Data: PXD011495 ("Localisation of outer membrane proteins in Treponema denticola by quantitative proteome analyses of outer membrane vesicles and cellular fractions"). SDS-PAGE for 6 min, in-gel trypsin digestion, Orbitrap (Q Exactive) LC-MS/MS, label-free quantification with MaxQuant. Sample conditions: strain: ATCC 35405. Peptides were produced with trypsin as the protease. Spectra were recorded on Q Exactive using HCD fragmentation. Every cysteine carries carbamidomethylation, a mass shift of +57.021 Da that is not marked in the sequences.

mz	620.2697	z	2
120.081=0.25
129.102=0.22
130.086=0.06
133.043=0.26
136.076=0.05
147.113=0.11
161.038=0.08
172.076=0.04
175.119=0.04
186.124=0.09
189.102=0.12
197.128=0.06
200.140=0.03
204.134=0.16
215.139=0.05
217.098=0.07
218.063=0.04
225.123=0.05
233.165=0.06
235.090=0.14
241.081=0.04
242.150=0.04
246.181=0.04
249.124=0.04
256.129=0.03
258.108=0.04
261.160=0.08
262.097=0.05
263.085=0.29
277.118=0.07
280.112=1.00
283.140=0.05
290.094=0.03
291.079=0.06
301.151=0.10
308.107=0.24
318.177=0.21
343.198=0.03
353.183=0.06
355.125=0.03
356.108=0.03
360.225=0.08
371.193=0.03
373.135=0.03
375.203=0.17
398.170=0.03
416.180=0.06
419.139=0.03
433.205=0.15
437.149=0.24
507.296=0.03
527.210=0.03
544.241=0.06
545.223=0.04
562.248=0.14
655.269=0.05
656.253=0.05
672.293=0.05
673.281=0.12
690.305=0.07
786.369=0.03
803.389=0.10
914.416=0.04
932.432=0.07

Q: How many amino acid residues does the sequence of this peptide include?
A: 10 residues in total.

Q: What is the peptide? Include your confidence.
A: CFELQEDNGK [99%]

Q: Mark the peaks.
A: Imm-F (120.081); y1-H2O (129.102); y1-NH3 (130.086); a1 (133.043); y1 (147.113); y2-H2O (186.124); y2 (204.134); internal-LQ (242.150); internal-FE-CO (249.124); internal-QE (258.108); internal-FE (277.118); a2 (280.112); b2-H2O (290.094); y3-NH3 (301.151); b2 (308.107); y3 (318.177); internal-ELQ-H2O (353.183); internal-QED-H2O (355.125); internal-ELQ (371.193); internal-QED (373.135); y4-NH3 (416.180); b3-H2O (419.139); y4 (433.205); b3 (437.149); y5-H2O (544.241); y5-NH3 (545.223); y5 (562.248); y6-H2O (672.293); y6-NH3 (673.281); y6 (690.305); y7-NH3 (786.369); y7 (803.389); y8-H2O (914.416); y8 (932.432)

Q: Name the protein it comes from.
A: Uncharacterized protein (TDE_1255, Q73NA0), residues 91 to 100.